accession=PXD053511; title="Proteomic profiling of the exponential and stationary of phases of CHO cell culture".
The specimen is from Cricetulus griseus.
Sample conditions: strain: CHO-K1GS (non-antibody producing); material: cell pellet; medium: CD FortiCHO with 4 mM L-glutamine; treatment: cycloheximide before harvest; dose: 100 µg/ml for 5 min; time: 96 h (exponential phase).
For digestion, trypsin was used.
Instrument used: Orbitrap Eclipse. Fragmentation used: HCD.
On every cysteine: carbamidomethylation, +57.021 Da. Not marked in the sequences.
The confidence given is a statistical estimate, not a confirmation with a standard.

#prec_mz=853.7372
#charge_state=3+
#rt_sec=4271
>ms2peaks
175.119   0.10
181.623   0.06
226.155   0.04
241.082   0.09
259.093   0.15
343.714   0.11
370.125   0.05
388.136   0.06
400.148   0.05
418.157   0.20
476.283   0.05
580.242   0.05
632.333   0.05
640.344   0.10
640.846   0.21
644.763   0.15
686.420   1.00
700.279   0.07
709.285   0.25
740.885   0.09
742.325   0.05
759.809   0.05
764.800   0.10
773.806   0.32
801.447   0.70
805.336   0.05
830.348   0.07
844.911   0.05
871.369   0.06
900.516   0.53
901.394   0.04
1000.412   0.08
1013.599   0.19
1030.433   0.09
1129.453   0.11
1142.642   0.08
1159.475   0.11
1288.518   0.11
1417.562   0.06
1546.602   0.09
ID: TGSGDPKEEEEEEELVDPLTTVR
How sure: near certain
Lower-ranked matches: nothing close
Modified residues: none; Elemental formula: C106H171N27O46; Theoretical neutral mass: 2558.1872 Da; Cleavages seen: 12 of 22; Protein match: Cytochrome b-c1 complex subunit 6 (LOC100771461, A0A3L7I4Y0); Species: Cricetulus griseus; Measured neutral mass: 2558.190 Da
Peak annotations: 175.12 y1 | 226.16 int(PK) | 241.08 int(EE-H2O) | 259.09 int(EE) | 343.71 y6^2 | 370.13 int(EEE-H2O) | 388.14 int(EEE) | 400.15 b5-H2O | 418.16 b5 | 476.28 y4 | 580.24 b11^2 | 644.76 b12^2 | 686.42 y6 | 700.28 b13-H2O^2 | 709.29 b13^2 | 742.33 int(PKEEEE) | 764.80 b14-H2O^2 | 773.81 b14^2 | 801.45 y7 | 830.35 b15^2 | 871.37 b16-NH3^2 | 900.52 y8 | 901.39 b9 | 1013.60 y9 | 1030.43 b10 | 1142.64 y10 | 1159.48 b11 | 1288.52 b12 | 1417.56 b13 | 1546.60 b14